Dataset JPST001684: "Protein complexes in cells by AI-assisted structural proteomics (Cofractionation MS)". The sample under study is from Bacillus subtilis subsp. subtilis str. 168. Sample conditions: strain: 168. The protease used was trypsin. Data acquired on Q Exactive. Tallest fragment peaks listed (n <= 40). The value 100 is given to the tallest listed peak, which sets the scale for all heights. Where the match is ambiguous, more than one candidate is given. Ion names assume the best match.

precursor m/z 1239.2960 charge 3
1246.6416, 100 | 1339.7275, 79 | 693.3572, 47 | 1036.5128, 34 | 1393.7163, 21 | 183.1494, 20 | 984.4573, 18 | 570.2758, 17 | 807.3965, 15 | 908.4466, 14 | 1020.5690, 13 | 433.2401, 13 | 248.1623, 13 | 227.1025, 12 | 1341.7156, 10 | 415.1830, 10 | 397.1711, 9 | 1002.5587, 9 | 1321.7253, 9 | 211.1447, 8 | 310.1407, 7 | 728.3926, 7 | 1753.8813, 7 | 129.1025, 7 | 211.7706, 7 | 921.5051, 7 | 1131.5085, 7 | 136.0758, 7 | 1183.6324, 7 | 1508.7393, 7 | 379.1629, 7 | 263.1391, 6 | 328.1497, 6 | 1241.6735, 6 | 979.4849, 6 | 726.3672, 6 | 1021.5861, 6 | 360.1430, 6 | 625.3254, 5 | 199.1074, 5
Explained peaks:
m/z 129.1025: y1-H2O
m/z 136.0758: Imm-Y
m/z 183.1494: int. PI-CO
m/z 199.1074: int. PE-CO
m/z 211.1447: int. PI
m/z 227.1025: int. PE
m/z 248.1623: y2
m/z 263.1391: int. VY
m/z 310.1407: int. PET-H2O
m/z 328.1497: int. PET
m/z 360.1430: int. TE(me)D
m/z 415.1830: int. PETS
m/z 433.2401: y4
m/z 570.2758: int. PITE(me)D
m/z 693.3572: y6
m/z 807.3965: y7
m/z 908.4466: y8
m/z 921.5051: b9
m/z 979.4849: y9
m/z 1002.5587: b10-H2O
m/z 1020.5690: b10
m/z 1036.5128: y10
m/z 1183.6324: b11
m/z 1246.6416: y12
m/z 1321.7253: b13-H2O
m/z 1339.7275: b13
m/z 1393.7163: y13
m/z 1508.7393: y14
Ranking:
1. KIVFSSSATVYGVPETSPITE(me)DFPLGATNPYGQTK - 0.25
2. KIVFSSSATVYGVPE(me)TSPITEDFPLGATNPYGQTK - 0.10
3. something else - 0.65